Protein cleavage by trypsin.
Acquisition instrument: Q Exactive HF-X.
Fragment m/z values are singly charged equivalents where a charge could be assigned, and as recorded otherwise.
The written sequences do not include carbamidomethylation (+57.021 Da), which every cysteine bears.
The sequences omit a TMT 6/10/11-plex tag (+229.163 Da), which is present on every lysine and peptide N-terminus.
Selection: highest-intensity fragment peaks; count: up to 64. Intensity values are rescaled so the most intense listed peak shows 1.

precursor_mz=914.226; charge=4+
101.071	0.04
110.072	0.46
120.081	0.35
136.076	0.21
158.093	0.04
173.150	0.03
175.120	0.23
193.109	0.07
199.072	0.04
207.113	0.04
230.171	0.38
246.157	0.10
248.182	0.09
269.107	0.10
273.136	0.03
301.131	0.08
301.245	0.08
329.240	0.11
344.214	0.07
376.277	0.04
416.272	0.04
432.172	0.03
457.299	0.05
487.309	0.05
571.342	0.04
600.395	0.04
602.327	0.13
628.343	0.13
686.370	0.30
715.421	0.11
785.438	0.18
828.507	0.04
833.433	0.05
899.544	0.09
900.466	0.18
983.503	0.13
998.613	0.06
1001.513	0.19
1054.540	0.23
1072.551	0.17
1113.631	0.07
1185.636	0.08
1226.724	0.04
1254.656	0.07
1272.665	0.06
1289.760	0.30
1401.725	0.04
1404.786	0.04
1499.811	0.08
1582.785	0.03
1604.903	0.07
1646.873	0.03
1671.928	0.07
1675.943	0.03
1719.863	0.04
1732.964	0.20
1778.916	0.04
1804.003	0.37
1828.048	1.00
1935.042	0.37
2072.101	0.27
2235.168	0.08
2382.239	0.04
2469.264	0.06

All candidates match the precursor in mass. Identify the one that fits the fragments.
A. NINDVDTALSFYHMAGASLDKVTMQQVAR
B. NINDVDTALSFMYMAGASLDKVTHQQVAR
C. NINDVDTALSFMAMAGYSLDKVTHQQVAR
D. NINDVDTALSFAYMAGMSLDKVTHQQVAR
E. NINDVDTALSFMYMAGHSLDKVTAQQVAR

Which one? A, NINDVDTALSFYHMAGASLDKVTMQQVAR. b and y ions with a match: 25 for A, 15 for B, 15 for C, 15 for D and 15 for E.

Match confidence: secure
Peak assignments: 101.071: imm Q, 110.072: imm H, 120.081: imm F, 136.076: imm Y, 158.093: y1-NH3, 175.120: y1, 230.171: whole tag, 246.157: y2, 269.107: internal-HM, 273.136: internal-YH-CO, 301.131: internal-YH, 344.214: b1, 432.172: internal-YHM, 457.299: b2, 571.342: b3, 686.370: b4, 785.438: b5, 833.433: y7, 900.466: b6, 983.503: b7-H2O, 1001.513: b7, 1054.540: b8-H2O, 1072.551: b8, 1185.636: b9, 1254.656: b10-H2O, 1272.665: b10, 1289.760: y9, 1401.725: b11-H2O, 1404.786: y10, 1604.903: y12, 1675.943: y13, 1719.863: b13, 1732.964: y14, 1804.003: y15, 1935.042: y16, 2072.101: y17, 2235.168: y18, 2382.239: y19, 2469.264: y20